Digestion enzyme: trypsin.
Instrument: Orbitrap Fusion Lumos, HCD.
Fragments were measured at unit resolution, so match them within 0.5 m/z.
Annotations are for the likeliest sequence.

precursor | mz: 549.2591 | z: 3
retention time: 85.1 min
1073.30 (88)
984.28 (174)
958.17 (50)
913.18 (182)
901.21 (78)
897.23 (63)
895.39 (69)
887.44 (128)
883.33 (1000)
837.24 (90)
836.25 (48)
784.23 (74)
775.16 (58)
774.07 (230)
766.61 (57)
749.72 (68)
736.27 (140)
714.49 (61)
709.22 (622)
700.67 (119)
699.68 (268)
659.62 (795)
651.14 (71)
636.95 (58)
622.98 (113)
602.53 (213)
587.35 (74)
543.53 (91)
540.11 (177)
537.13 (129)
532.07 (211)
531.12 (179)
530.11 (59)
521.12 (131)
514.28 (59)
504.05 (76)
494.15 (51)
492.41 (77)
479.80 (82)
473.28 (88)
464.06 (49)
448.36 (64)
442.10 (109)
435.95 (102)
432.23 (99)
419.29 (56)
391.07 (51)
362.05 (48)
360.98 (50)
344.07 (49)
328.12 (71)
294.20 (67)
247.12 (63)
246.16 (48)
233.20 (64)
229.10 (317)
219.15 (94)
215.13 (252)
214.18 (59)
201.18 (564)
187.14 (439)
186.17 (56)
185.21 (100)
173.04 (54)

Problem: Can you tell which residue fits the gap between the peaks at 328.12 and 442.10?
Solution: Measured gap 113.98 versus residue mass 114.04: a match to asparagine (N).

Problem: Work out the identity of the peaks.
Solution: 887.44 is y7 | 479.80 is y8 2+ | 1073.30 is y9 | 537.13 is y9 2+ | 709.22 is y12 2+ | 473.28 is y12 3+ | 229.10 is b2 | 328.12 is b3 | 442.10 is b4 | 201.18 is a2 | 659.62 is y11 2+ or y5 | 543.53 is parent-H2O 3+

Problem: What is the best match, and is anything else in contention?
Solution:
1. DLVNMDAIDEFRAH [0.99]

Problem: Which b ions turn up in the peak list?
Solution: b2, b3 and b4.

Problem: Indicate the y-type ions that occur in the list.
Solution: y7, y8, y9 and y12.